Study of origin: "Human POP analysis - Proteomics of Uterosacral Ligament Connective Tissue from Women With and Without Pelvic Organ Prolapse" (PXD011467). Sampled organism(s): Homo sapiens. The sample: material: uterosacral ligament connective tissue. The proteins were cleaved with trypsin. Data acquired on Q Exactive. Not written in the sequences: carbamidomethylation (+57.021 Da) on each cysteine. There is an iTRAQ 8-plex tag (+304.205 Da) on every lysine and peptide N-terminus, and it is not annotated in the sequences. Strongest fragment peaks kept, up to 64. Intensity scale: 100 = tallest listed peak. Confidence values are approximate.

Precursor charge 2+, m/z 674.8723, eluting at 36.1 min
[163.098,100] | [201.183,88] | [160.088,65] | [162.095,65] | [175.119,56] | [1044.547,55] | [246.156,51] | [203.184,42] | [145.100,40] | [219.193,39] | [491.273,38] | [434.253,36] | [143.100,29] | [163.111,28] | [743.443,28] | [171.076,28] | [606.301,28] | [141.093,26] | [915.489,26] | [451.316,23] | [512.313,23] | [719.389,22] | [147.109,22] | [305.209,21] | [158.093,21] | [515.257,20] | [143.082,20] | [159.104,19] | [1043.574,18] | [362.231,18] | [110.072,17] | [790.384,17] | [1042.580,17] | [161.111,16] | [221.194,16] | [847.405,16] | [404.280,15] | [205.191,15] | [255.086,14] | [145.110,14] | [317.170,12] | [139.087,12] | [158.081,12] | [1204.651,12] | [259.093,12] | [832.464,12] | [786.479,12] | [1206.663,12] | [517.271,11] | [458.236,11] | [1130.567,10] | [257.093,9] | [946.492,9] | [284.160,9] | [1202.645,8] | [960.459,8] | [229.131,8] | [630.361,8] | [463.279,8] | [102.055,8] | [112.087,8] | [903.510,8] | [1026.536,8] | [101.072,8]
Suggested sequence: EGDLIAAQ[Deamidated]AR
Assignment confidence: 98%
Other contenders: none in contention
Modifications: deamidation on Q8
Monoisotopic mass: 1347.7301 Da
Error: -0.0 ppm
Bonds covered: 8 of 9
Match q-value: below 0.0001
From protein: Prelamin-A/C (LMNA, P02545)
Protein positions: 124-133
Matched peaks:
m/z 102.055: imm(E)
m/z 112.087: imm(R-NH3)
m/z 158.093: y1-NH3
m/z 175.119: y1
m/z 229.131: y2-NH3
m/z 246.156: y2
m/z 434.253: b1
m/z 463.279: a2
m/z 491.273: b2
m/z 517.271: y5
m/z 606.301: b3
m/z 630.361: y6
m/z 719.389: b4
m/z 743.443: y7
m/z 832.464: b5
m/z 903.510: b6
m/z 915.489: y9